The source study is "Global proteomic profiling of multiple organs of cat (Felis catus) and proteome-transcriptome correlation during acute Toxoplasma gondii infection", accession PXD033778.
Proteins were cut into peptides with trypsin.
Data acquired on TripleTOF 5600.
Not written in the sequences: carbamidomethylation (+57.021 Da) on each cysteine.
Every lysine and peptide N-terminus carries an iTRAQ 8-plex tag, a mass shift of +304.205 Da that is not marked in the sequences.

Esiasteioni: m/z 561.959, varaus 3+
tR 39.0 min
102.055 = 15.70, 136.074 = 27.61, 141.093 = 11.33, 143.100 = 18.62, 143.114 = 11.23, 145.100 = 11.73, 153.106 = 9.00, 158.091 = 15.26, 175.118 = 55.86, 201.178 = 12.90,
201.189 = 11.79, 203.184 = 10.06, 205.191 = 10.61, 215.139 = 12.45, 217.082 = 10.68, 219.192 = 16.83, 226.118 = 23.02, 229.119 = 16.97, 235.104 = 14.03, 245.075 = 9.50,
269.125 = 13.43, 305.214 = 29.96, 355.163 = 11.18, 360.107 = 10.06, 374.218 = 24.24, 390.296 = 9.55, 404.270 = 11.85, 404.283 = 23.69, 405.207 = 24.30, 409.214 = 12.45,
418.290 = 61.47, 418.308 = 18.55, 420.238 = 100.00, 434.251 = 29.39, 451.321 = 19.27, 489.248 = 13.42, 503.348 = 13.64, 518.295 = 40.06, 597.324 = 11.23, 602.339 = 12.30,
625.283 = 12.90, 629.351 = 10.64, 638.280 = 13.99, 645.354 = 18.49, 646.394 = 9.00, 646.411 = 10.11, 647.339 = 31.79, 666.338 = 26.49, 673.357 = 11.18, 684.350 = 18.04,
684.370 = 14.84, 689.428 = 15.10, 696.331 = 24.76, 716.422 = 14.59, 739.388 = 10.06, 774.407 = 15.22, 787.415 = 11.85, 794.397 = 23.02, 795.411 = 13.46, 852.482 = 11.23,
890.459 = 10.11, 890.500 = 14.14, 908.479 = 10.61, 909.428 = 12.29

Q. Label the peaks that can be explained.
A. 175.118 (y1); 405.207 (y3); 518.295 (y4); 647.339 (y5); 794.397 (y6); 909.428 (y7); 418.290 (b1); 646.411 (b3); 158.091 (y1-17); 625.283 (y10-17^2); 390.296 (a1); 102.055 (imm E); 305.214 (whole tag)

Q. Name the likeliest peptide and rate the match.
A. {"IIDEDFELTER": 0.99}

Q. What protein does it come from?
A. Myosin light chain kinase, smooth muscle (MYLK, A0ABI7XV90), residues 1702 to 1712.

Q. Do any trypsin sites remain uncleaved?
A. The peptide contains none.